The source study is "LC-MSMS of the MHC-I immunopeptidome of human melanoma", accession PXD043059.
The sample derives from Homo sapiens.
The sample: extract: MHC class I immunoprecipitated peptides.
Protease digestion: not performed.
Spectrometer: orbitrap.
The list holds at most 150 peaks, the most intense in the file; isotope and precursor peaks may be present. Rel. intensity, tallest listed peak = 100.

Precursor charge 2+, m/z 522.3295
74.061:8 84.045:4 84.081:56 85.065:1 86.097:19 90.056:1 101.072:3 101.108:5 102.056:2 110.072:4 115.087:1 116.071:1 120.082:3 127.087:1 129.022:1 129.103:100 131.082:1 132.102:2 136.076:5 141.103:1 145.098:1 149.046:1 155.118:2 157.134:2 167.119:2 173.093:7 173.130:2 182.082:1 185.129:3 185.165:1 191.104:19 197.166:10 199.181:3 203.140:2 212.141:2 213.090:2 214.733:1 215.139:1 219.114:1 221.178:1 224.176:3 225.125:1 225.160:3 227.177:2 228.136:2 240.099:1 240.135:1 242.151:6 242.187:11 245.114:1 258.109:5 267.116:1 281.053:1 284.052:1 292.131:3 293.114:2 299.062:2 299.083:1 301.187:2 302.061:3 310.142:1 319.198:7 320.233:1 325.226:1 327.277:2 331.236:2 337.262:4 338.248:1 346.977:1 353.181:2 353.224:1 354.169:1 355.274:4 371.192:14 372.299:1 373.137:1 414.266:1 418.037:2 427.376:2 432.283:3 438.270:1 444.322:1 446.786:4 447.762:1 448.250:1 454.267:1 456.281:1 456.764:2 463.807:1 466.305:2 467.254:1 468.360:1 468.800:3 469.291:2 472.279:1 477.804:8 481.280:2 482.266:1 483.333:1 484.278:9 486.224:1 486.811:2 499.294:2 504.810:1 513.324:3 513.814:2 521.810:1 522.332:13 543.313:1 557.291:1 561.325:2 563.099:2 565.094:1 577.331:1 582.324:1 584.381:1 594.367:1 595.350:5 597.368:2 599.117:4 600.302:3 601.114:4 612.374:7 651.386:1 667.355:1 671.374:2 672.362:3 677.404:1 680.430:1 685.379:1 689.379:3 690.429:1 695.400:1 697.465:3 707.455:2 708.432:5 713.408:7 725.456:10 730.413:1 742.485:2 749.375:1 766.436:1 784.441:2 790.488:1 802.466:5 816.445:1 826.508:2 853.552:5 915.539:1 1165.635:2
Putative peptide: KLIQELKTA (almost certain, 99%)
Intensity explained: 50%
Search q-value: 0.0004
Protein: Early endosome antigen 1 (EEA1, Q15075)
Location: 1075-1083
Species: Homo sapiens
Precursor neutral mass: 1042.644 Da
Fragment assignments: 74.061 -> T immonium; 84.045 -> E-H2O immonium; 84.081 -> K-NH3 immonium; 86.097 -> L/I immonium; 90.056 -> y1; 101.072 -> Q immonium; 101.108 -> a1; 102.056 -> E immonium; 173.093 -> y2-H2O; 191.104 -> y2; 224.176 -> b2-H2O; 225.160 -> b2-NH3; 242.187 -> b2; 301.187 -> y3-H2O; 319.198 -> y3; 327.277 -> a3; 337.262 -> b3-H2O; 338.248 -> b3-NH3; 353.181 -> internal IQE-H2O; 355.274 -> b3; 371.192 -> internal IQE; 414.266 -> y4-H2O; 432.283 -> y4; 466.305 -> b4-NH3; 468.800 -> b8-H2O^2; 469.291 -> b8-NH3^2; 472.279 -> internal ELKT; 477.804 -> b8^2; 483.333 -> b4; 484.278 -> internal LIQE; 513.324 -> p-H2O^2; 513.814 -> p-NH3^2; 522.332 -> p^2; 543.313 -> y5-H2O; 561.325 -> y5; 584.381 -> a5; 594.367 -> b5-H2O; 595.350 -> b5-NH3; 612.374 -> b5; 671.374 -> y6-H2O; 672.362 -> y6-NH3; 689.379 -> y6; 697.465 -> a6; 707.455 -> b6-H2O; 708.432 -> b6-NH3; 725.456 -> b6; 802.466 -> y7; 853.552 -> b7